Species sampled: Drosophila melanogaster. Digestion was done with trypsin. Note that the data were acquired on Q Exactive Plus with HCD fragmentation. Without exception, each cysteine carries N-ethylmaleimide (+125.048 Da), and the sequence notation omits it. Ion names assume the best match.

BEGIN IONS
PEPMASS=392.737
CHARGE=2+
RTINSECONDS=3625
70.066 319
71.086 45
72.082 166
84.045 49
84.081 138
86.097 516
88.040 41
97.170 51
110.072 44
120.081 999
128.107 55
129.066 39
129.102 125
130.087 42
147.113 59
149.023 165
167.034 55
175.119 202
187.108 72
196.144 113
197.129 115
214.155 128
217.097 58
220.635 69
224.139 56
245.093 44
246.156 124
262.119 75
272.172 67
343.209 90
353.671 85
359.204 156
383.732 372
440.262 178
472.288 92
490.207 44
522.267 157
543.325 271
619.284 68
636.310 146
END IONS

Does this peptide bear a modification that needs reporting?
No, none to report.

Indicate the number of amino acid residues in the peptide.
A total of 7 residues.

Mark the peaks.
{"y1 +R": 175.119, "y2 +P": 272.172, "y3 +S": 359.204, "y4 +L": 472.288, "y5 +A": 543.325, "b2-H2O": 224.139, "a2": 214.155, "precursor-H2O 2+": 383.732, "immonium P": 70.066, "immonium Q-NH3": 84.045, "immonium L/I": 86.097}

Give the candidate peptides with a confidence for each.
QIALSPR
Probability correct: 0.99
Not ruled out: none

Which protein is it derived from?
Uncharacterized protein, isoform B (EP(2)2054, A1Z9K0), residues 622 to 628; it is shared, with other genes numbering 2.

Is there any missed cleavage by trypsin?
Missed cleavages: none.

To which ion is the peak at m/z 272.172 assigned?
The peak at m/z 272.172 comes from y2, that is, the last 2 residues (PR), charge 1+.